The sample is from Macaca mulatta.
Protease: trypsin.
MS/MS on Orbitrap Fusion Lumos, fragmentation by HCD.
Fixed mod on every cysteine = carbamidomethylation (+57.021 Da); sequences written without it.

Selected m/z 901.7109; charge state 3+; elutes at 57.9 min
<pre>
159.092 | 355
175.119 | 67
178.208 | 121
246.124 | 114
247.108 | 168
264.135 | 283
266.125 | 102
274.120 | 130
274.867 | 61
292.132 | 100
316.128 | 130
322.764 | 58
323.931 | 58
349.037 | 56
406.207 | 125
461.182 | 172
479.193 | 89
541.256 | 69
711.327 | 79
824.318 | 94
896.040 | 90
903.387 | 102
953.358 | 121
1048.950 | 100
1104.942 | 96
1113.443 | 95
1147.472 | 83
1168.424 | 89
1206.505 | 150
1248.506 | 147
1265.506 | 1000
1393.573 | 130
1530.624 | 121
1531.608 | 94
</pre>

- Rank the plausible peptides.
  - QYWEYQFQHQPSQEECEGSSR, probability 99%

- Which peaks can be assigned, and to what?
  159.092 (immonium W) | 175.119 (y1) | 264.135 (a2) | 266.125 (internal QH) | 274.120 (b2-H2O) | 292.132 (b2) | 316.128 (internal WE) | 406.207 (y4) | 461.182 (b3-NH3) | 479.193 (internal YWE) | 541.256 (internal QFQH) | 824.318 (y7) | 896.040 (p-NH3+++) | 903.387 (y15++) | 953.358 (y8) | 1048.950 (y17++) | 1104.942 (y18-NH3++) | 1113.443 (y18++) | 1206.505 (y19++) | 1265.506 (y11) | 1393.573 (y12) | 1530.624 (y13)

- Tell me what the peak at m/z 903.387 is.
  For m/z 903.387, the assignment is y15++: the last 15 residues (FQHQPSQEECEGSSR), charge 2+.

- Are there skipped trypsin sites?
  No site was missed.

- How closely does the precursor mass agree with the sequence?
  The mass error is +0.6 ppm, as the calculated m/z is 901.7103.